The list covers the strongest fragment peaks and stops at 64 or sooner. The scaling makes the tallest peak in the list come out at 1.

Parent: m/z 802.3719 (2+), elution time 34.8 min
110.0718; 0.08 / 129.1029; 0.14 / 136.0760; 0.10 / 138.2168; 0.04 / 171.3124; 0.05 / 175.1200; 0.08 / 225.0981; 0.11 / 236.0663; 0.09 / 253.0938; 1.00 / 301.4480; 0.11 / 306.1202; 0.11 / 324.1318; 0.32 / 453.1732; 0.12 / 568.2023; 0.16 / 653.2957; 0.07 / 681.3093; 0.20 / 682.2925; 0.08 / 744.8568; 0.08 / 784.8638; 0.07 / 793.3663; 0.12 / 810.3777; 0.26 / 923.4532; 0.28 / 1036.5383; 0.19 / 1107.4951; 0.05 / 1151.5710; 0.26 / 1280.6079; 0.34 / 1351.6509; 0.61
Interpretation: DHAEDLLEYQNTR (99%)
Modified residues: none | Molecular formula: C67H102N20O26 | Mass error: +1.1 ppm | Explained intensity: 82% | Backbone bonds with an ion: 8 of 12 | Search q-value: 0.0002 | Precursor neutral mass: 1602.729 Da
Assignments:
  175.1200 y1 +R
  810.3777 y6
  923.4532 y7 +L
  1036.5383 y8 +L
  1151.5710 y9 +D
  1280.6079 y10 +E
  1351.6509 y11 +A
  744.8568 y12++ +H
  253.0938 b2 +DH
  324.1318 b3 +A
  453.1732 b4 +E
  568.2023 b5 +D
  306.1202 b3-H2O
  225.0981 a2
  793.3663 parent-H2O++
  110.0718 Imm-H
  136.0760 Imm-Y

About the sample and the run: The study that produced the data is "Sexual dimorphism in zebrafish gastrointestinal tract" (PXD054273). Material from Danio rerio was analysed. Protease used: trypsin. Fragmentation was carried out by HCD, with Q Exactive HF as the instrument.